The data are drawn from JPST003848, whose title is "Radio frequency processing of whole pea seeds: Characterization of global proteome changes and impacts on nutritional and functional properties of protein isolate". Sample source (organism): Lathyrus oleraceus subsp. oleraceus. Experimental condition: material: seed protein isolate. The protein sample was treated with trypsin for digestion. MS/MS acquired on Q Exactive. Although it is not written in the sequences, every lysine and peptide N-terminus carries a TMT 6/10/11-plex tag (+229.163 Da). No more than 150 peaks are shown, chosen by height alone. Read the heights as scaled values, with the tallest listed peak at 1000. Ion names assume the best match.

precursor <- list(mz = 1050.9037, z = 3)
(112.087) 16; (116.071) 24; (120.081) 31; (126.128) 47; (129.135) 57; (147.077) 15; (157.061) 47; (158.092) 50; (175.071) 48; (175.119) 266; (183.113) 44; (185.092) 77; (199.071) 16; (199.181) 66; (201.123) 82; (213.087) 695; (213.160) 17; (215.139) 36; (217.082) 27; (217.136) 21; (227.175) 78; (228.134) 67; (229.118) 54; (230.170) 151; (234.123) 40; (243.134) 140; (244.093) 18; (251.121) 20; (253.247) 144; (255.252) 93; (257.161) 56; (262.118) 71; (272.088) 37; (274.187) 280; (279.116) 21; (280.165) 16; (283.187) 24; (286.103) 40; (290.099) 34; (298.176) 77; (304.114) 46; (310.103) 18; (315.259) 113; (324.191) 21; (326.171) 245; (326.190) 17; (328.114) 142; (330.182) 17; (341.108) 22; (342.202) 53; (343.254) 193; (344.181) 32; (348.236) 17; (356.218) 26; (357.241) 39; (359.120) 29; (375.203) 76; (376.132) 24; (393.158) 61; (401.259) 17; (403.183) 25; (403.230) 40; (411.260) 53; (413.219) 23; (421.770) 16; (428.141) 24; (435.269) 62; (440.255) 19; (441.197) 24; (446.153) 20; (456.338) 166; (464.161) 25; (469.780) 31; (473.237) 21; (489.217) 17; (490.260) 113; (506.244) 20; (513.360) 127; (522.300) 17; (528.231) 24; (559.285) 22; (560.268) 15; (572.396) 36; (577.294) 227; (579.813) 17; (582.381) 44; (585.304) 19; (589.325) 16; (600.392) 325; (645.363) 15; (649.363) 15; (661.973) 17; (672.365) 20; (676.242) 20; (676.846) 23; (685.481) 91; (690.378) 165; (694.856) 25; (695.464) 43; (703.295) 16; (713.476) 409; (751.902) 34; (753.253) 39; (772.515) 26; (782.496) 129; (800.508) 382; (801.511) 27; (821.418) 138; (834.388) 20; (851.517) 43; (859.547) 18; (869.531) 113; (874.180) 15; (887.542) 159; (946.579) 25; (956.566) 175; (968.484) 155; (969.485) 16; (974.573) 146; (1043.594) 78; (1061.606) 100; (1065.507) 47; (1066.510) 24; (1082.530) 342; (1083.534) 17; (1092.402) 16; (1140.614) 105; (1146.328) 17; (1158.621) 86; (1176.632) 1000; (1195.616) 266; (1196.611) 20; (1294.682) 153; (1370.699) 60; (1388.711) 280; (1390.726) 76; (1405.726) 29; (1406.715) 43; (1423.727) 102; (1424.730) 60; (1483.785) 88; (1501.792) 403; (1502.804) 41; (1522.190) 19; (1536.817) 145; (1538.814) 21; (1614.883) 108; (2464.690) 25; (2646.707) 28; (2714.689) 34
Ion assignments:
- y1, 175.119
- y2, 274.187
- y3, 403.230
- y4, 490.260
- y5, 577.294
- y6, 690.378
- y7, 821.418
- y8, 968.484
- y9, 1082.530
- y10, 1195.616
- y11, 1294.682
- y12, 1423.727
- y13, 1536.817
- b1, 343.254
- b2, 456.338
- b3, 513.360
- b4, 600.392
- b5, 713.476
- b6, 800.508
- b7, 887.542
- b8, 974.573
- b9, 1061.606
- b10, 1176.632
- b12, 1388.711
- b13, 1501.792
- b14, 1614.883
- y1-NH3, 158.092
- y2-NH3, 257.161
- y4-NH3, 473.237
- y5-H2O, 559.285
- y5-NH3, 560.268
- y6-H2O, 672.365
- y9-NH3, 1065.507
- y12-H2O, 1405.726
- b4-H2O, 582.381
- b5-H2O, 695.464
- b6-H2O, 782.496
- b7-H2O, 869.531
- b8-H2O, 956.566
- b9-H2O, 1043.594
- b10-H2O, 1158.621
- b12-H2O, 1370.699
- b13-H2O, 1483.785
- a1, 315.259
- a4, 572.396
- a5, 685.481
- a6, 772.515
- a7, 859.547
- a8, 946.579
- internal SS-CO, 147.077
- internal SS-H2O, 157.061
- internal SS, 175.071
- internal SL-H2O, 183.113
- internal DP-CO, 185.092
- internal SE-H2O, 199.071
- internal LI-CO, 199.181
- internal SL, 201.123
- internal DP, 213.087
- internal VL, 213.160
- internal LE-CO, 215.139
- internal SE, 217.082
- internal LI, 227.175
- internal LN, 228.134
- internal DL, 229.118
- internal NF-CO, 234.123
- internal LE, 243.134
- internal FM-CO, 251.121
- internal NF, 262.118
- internal SSD-H2O, 272.088
- internal FM, 279.116
- internal SSE-H2O, 286.103
- internal SSD, 290.099
- internal SSE, 304.114
- internal PDL, 326.171
- internal DPD, 328.114
- internal DLI, 342.202
- internal ILE, 356.218
- internal LNF, 375.203
- internal NFM, 393.158
- internal SSEV, 403.183
- internal DPDL, 441.197
- internal LNFM, 506.244
- imm. R-NH3, 112.087
- imm. F, 120.081
- cleaved tag, 230.170
- reporter, 126.128
- reporter, 129.135
- b6 iso1, 801.511
- y8 iso1, 969.485
- y9-NH3 iso1, 1066.510
- y9 iso1, 1083.534
- y10 iso1, 1196.611
- y12 iso1, 1424.730
- b13 iso1, 1502.804
ID: ILGSLSSSSDPDLILEVLNFMLSSEVR
Confidence: confident
Chemical formula: C136[13C]4H233N32[15N]O46S | Precursor error: +5.1 ppm | Backbone bonds with an ion: 25 of 26 | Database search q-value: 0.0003 | Taxon: Pisum sativum | Precursor neutral mass: 3149.689 Da | Order taken from the database: P11-D12